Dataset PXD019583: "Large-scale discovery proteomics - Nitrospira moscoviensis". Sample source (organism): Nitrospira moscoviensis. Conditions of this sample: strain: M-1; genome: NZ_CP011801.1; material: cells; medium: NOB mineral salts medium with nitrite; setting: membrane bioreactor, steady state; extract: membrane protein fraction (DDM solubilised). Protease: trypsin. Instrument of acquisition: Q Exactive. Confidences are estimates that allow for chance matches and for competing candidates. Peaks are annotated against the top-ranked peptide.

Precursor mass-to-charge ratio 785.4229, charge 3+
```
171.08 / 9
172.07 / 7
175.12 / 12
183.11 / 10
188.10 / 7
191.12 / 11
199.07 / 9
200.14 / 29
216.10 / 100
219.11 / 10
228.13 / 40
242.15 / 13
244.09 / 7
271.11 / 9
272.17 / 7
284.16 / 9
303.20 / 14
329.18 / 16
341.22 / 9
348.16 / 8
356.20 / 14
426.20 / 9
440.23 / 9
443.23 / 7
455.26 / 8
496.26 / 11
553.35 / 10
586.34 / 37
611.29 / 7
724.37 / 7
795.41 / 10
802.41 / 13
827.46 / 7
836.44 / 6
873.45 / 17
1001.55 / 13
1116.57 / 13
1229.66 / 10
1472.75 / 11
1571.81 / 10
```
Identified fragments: 303.20 [y3], 586.34 [y5], 802.41 [y7], 873.45 [y8], 1001.55 [y9], 1116.57 [y10], 1229.66 [y11], 1472.75 [y13], 1571.81 [y14], 216.10 [b2], 329.18 [b3], 443.23 [b4], 199.07 [b2-NH3], 426.20 [b4-NH3], 188.10 [a2], 200.14 [int(KA)], 228.13 [int(NI)], 242.15 [int(IQ)], 244.09 [int(NE)], 341.22 [int(INI)], 356.20 [int(NIQ)], 440.23 [int(PWGV)], 455.26 [int(NINI)]
Leading candidate: TNINIQVVNELDKASEPWGVK
Estimated confidence: 0.99
Modified residues: none
Molecular formula: C104H168N28O34
Calculated mass: 2353.2278 Da
Explained intensity: 73%
Backbone bonds with an ion: 12 of 20
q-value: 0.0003
From protein: Stomatin-like protein 2 (Stoml, A0A0K2GK56)
Protein positions: 136-156
Organism: Nitrospira moscoviensis
Precursor neutral mass: 2353.247 Da
Order not shown by the fragments: T1-N2, I5-V7, N9-E10, S15-E16, P17-W18, G19-K21